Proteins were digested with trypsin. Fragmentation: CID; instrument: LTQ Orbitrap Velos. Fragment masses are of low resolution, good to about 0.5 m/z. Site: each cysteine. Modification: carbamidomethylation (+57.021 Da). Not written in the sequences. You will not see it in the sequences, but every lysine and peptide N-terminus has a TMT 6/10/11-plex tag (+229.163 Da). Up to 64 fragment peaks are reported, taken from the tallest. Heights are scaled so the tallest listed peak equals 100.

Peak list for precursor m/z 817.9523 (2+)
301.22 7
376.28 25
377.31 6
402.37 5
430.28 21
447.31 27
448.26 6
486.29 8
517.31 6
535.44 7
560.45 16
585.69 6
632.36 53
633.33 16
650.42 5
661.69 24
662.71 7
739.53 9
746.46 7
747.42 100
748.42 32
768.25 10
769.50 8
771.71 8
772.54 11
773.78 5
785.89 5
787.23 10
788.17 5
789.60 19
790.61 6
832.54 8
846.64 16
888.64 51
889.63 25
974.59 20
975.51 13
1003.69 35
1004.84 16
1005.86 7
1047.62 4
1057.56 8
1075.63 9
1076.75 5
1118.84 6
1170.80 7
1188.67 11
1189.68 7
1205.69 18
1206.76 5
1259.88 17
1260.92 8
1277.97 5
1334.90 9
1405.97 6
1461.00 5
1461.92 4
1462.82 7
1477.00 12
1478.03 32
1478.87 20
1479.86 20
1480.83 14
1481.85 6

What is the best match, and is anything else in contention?
AESDDVQTLAK
Match probability: 0.99

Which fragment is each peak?
376.28 y(1)
447.31 y(2)
560.45 y(3)
661.69 y(4)
789.60 y(5)
888.64 y(6)
1003.69 y(7)
1118.84 y(8)
1205.69 y(9)
1334.90 y(10)
301.22 b(1)
430.28 b(2)
517.31 b(3)
632.36 b(4)
747.42 b(5)
974.59 b(7)
1075.63 b(8)
1188.67 b(9)
772.54 y(5)-17
1057.56 b(8)-18
1170.80 b(9)-18
402.37 a(2)
1047.62 a(8)
377.31 y(1) 13C
448.26 y(2) 13C
633.33 b(4) 13C
662.71 y(4) 13C
748.42 b(5) 13C
790.61 y(5) 13C
889.63 y(6) 13C
975.51 b(7) 13C
1004.84 y(7) 13C
1076.75 b(8) 13C
1189.68 b(9) 13C
1206.76 y(9) 13C

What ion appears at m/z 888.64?
At m/z 888.64: y(6), corresponding to the last 6 residues (VQTLAK), charge 1+.

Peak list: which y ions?
y1, y2, y3, y4, y5, y6, y7, y8, y9 and y10.